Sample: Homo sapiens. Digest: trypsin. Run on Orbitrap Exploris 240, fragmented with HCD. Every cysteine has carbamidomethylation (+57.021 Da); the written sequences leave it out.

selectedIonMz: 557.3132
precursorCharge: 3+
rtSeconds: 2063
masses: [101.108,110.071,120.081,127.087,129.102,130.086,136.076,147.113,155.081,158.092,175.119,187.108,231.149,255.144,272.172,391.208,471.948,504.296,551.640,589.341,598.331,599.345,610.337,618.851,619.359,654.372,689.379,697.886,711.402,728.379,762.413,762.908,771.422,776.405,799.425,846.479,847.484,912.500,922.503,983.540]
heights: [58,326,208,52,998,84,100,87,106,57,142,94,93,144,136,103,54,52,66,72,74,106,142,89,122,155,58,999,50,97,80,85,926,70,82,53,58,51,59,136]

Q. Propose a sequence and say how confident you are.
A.
  KFSAPRHGSLGFLPR [99%]

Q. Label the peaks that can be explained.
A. 175.119 y1, 272.172 y2, 589.341 y5, 846.479 y8, 983.540 y9, 618.851 y11^2, 654.372 y12^2, 697.886 y13^2, 771.422 y14^2, 158.092 y1-NH3, 255.144 y2-NH3, 610.337 y11-NH3^2, 689.379 y13-NH3^2, 762.413 y14-H2O^2, 762.908 y14-NH3^2, 101.108 a1, 551.640 p-NH3^3, 110.071 H immonium, 120.081 F immonium

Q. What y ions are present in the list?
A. y1, y2, y5, y8, y9, y11, y12, y13 and y14.

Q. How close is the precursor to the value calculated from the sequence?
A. The calculated m/z equals 557.3144; accordingly, the error equals -2.1 ppm.